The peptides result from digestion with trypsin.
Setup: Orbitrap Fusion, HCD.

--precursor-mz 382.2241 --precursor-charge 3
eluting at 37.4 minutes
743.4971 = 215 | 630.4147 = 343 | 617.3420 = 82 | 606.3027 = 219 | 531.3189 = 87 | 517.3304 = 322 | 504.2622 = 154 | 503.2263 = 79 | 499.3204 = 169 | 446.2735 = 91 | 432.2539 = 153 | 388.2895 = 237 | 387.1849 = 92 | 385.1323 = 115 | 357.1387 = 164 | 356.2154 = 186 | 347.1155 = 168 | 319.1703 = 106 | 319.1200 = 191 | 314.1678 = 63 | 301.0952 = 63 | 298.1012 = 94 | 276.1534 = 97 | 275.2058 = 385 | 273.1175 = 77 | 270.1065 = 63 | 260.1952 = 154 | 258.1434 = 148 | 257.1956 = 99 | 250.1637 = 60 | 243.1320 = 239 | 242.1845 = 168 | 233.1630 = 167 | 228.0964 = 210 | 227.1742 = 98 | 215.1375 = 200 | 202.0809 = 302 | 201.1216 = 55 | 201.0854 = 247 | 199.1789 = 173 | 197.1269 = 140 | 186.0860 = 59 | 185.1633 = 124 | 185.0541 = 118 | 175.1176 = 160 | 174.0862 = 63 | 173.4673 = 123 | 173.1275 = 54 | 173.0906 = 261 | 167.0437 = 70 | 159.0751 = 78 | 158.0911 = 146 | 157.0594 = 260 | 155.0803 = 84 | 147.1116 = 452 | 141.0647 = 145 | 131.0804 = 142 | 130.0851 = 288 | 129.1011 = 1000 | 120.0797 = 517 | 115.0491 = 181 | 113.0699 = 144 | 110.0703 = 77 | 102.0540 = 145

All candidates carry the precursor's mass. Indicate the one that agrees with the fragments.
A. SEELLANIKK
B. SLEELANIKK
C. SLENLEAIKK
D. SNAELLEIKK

D fits best. b and y ions that find a matching peak: 3 for A, 4 for B, 4 for C and 8 for D.

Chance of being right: 99%
What each peak is:
- E immonium, 102.0540
- y1-18, 129.1011
- y1-17, 130.0851
- y1, 147.1116
- a2, 174.0862
- b2-17, 185.0541
- b2, 202.0809
- y4-18^2, 250.1637
- y2-18, 257.1956
- b3, 273.1175
- y2, 275.2058
- int AEL, 314.1678
- int ELL, 356.2154
- b4-17, 385.1323
- y3, 388.2895
- y4-18, 499.3204
- y4, 517.3304
- y5, 630.4147
- y6, 743.4971